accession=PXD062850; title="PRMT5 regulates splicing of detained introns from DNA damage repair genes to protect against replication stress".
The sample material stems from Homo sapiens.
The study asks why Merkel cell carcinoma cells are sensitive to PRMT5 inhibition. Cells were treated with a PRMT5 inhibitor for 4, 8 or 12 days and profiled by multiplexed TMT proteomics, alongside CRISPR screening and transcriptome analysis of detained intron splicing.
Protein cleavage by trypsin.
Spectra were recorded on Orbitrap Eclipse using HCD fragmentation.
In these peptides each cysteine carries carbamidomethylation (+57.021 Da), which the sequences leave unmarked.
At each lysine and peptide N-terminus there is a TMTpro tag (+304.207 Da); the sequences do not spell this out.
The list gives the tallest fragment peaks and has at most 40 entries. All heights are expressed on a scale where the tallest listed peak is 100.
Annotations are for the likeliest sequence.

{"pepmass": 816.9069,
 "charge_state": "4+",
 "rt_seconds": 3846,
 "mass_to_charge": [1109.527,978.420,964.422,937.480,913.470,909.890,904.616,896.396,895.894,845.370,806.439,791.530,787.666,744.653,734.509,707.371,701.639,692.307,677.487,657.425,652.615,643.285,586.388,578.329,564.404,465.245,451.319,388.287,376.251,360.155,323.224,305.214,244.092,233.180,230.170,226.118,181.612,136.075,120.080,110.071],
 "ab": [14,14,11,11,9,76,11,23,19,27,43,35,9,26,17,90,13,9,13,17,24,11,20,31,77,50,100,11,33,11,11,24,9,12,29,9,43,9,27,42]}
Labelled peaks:
451.319,y1 +K
564.404,y2 +L
677.487,y3 +I
734.509,y4 +G
791.530,y5 +G
904.616,y6 +L
913.470,y13^2+
465.245,b1 +C
578.329,b2 +I
707.371,b3 +E
806.439,b4 +V
937.480,b5 +M
1109.527,b7 +GD
978.420,b14^2+
110.071,immonium H
120.080,immonium F
305.214,cleaved tag
Peptide candidates:
* CIEVMGDGCLNNEHFEELGGILK with a sodium ion in place of a proton (+21.982 Da) (unlocalised): fairly confident, 90%